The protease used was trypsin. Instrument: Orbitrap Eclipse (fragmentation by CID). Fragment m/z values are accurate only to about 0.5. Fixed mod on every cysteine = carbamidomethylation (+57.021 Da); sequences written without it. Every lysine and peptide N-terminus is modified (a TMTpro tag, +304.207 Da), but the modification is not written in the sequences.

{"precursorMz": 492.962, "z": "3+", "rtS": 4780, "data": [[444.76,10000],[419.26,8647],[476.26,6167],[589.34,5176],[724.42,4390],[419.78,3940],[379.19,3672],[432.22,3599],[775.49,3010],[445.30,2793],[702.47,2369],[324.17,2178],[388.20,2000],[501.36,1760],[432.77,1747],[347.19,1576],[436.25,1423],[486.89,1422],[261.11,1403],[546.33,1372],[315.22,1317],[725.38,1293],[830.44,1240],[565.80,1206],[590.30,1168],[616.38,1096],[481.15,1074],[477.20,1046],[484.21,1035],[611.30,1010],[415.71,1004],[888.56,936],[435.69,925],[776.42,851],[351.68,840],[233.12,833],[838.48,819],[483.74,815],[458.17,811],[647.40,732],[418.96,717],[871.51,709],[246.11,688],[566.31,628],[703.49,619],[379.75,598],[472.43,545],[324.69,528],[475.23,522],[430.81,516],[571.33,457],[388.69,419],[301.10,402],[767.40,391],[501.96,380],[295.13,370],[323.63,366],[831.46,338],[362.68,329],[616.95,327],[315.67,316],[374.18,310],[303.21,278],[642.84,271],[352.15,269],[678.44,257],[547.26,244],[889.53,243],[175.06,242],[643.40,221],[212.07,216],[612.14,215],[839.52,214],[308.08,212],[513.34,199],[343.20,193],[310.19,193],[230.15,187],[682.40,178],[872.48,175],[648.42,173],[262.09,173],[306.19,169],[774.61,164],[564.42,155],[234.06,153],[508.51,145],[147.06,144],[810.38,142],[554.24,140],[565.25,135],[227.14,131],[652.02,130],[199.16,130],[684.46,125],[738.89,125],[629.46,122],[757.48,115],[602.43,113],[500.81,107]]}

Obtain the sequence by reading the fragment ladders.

In neutral form, the 3+ precursor at m/z 492.962 has a mass of 1475.864 Da.

The y ions, taken from the C-terminus, build up from water plus a proton (19.018):
y1 175.06: +156.04 = R
y2 246.11: +71.05 = A
y3 347.19: +101.08 = T
y4 476.26: +129.07 = E
y5 589.34: +113.08 = L/I
y6 702.47: +113.13 = L/I
y7 830.44: +127.97 = Q
What remains between the final y ion and the whole peptide (MH+)? 646.43 = a gap that could be R + W, after taking off the terminal +304.21

Reading the b ions from the N-terminus, with a proton (1.007) as the start:
b2 546.33: +545.32 = a gap that could be L/I + Q, after taking off the terminal +304.21
b3 647.40: +101.07 = T
b4 775.49: +128.09 = Q
b5 888.56: +113.07 = L/I

The steps fix [545.32 Da]TQLLETAR, where a mass stands for residues that they leave open. Each L may be isoleucine.

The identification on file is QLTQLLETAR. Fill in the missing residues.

545.32: [TMTpro]-QL, 545.350 by calculation
Whole peptide: calculated 1475.863 Da, measured 1475.864.

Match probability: 99%
What each peak is:
* 175.06 = y1
* 246.11 = y2
* 347.19 = y3
* 476.26 = y4
* 589.34 = y5
* 295.13 = y5(2+)
* 702.47 = y6
* 351.68 = y6(2+)
* 830.44 = y7
* 415.71 = y7(2+)
* 546.33 = b2
* 647.40 = b3
* 775.49 = b4
* 888.56 = b5
* 444.76 = b5(2+)
* 501.36 = b6(2+)
* 565.80 = b7(2+)
* 616.38 = b8(2+)
* 571.33 = y5-18
* 871.51 = b5-17
* 477.20 = y4 13C
* 547.26 = b2 13C
* 590.30 = y5 13C
* 648.42 = b3 13C
* 703.49 = y6 13C
* 776.42 = b4 13C
* 831.46 = y7 13C
* 872.48 = b5-17 13C
* 889.53 = b5 13C